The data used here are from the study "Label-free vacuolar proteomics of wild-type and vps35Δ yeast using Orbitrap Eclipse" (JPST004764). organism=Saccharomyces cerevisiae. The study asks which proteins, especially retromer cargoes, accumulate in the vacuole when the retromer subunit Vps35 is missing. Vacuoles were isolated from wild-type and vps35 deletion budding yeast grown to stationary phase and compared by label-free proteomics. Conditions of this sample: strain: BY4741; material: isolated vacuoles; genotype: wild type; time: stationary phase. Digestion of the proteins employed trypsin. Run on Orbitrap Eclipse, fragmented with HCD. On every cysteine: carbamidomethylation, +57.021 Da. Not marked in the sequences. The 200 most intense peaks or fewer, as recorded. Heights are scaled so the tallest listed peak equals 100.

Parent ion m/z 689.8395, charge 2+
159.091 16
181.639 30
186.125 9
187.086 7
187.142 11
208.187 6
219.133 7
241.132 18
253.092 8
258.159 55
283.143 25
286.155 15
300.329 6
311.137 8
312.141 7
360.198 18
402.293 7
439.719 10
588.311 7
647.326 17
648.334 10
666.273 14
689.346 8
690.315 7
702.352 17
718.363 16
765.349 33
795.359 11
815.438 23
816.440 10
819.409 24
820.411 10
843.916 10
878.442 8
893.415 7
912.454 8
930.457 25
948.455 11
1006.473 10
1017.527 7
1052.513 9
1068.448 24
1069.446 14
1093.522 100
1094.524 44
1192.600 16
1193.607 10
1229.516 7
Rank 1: WVYDLNLDGQR, 0.99
Modifications: none
Theoretical neutral mass: 1377.6677 Da
Bond coverage: 7 of 10
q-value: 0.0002
Protein match: Peroxisomal membrane protein PEX29 (PEX29, Q03370)
Organism: Saccharomyces cerevisiae
Measured neutral mass: 1377.664 Da
Order not shown by the fragments: L7-D8, G9-R11
Peak assignments: 360.198 y_3, 588.311 y_5, 702.352 y_6, 815.438 y_7, 930.457 y_8, 1093.522 y_9, 1192.600 y_10, 286.155 b_2, 912.454 y_8-H2O, 258.159 a_2, 159.091 imm. W, 816.440 y_7 13C, 1094.524 y_9 13C, 1193.607 y_10 13C